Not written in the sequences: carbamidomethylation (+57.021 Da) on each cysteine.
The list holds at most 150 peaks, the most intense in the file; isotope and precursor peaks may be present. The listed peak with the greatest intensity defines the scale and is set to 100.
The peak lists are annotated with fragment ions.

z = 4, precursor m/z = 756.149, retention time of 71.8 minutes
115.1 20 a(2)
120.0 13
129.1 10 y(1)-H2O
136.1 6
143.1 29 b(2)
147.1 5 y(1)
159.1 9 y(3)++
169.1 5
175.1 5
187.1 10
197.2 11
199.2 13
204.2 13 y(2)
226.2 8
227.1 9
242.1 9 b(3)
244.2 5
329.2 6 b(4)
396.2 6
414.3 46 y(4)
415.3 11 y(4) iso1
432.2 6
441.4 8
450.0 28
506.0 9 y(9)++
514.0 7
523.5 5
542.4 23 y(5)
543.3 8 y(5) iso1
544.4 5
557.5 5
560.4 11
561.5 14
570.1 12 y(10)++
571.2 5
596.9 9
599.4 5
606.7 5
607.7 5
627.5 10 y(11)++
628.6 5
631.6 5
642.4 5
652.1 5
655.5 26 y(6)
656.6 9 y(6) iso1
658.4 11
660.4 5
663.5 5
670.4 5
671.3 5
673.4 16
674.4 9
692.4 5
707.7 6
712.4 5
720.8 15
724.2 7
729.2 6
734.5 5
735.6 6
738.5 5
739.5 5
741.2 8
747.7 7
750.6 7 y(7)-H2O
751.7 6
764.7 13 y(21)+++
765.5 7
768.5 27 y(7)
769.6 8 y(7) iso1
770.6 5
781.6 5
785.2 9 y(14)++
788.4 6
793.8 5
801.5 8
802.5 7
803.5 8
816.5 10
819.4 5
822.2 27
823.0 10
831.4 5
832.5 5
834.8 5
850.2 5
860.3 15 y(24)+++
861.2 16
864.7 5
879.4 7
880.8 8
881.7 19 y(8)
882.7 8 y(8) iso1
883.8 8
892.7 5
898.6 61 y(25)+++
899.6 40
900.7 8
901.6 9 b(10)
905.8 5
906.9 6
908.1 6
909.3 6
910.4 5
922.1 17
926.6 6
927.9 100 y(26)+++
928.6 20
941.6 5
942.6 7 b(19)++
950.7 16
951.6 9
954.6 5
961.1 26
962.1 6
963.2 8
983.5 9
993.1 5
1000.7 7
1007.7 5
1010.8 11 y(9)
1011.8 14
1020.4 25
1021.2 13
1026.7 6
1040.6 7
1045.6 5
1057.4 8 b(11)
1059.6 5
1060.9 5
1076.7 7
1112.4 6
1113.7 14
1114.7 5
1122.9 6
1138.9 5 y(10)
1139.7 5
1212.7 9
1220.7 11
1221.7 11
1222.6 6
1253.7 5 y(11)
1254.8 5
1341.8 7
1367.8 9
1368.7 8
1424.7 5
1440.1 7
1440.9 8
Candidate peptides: {"AAVSDDGDAVRPTVVEGEDQELLLKPIGK": "99%"}
Modifications: none | Explained intensity: 37% | Cleavages seen: 19 of 28 | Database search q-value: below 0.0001 | Protein match: Transmembrane protein (TGME49_204340, S8F2P8) | Protein positions: 164-192 | Neutral mass: 3020.567 Da | Residues whose order the peaks leave open: D6-D8, A9-V10, P12-V15, E16-E18

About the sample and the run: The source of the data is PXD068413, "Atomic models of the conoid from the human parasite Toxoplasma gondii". Sample: Toxoplasma gondii. The proteins were cleaved with trypsin. Mass spectrometer used: Orbitrap Eclipse. Fragment tolerance: 0.5 m/z.